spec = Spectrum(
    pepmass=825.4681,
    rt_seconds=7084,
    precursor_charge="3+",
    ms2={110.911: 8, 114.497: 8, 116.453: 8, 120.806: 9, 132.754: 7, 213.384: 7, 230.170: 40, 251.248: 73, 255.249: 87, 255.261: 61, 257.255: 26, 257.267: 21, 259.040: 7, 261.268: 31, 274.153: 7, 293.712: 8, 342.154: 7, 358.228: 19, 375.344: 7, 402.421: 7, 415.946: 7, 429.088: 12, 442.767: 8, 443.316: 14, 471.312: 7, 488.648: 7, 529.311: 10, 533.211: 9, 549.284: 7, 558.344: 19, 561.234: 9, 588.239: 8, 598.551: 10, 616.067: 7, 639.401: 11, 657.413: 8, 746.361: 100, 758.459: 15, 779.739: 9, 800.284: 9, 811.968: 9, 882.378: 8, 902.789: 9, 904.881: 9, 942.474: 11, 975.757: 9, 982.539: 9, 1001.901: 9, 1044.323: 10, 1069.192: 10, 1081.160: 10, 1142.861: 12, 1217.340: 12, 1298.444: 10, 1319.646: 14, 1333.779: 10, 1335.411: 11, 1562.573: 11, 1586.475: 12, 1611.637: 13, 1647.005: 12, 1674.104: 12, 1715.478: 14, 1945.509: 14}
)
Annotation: {"746.361": "y6", "358.228": "b2 +(tmt)-AG", "471.312": "b3 +I", "558.344": "b4 +S", "657.413": "b5 +V", "758.459": "b6 +T", "533.211": "y4-NH3", "639.401": "b5-H2O", "443.316": "a3", "230.170": "intact tag"}
Assignment: (tmt)-AGISVTVAGLTGK(tmt)DPVQC(cam)SR (prob. 90%)
Chemical formula: C100[13C]8H186N28[15N]2O33S
Calculated mass: 2473.3728 Da
Explained intensity: 24%
Protein's organism: Cyprinodon variegatus
Neutral mass: 2473.382 Da

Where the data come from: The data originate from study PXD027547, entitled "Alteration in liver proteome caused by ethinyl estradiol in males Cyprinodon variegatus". Species: Cyprinodon variegatus. Experimental condition: run type: fraction series; material: liver; sex: male; TMT mix: 5 ethinyl estradiol 100 ng/L pools and 5 solvent control (DMSO) pools; time: 7 days exposure. The peptides result from digestion with trypsin. Measured on LTQ Orbitrap Elite.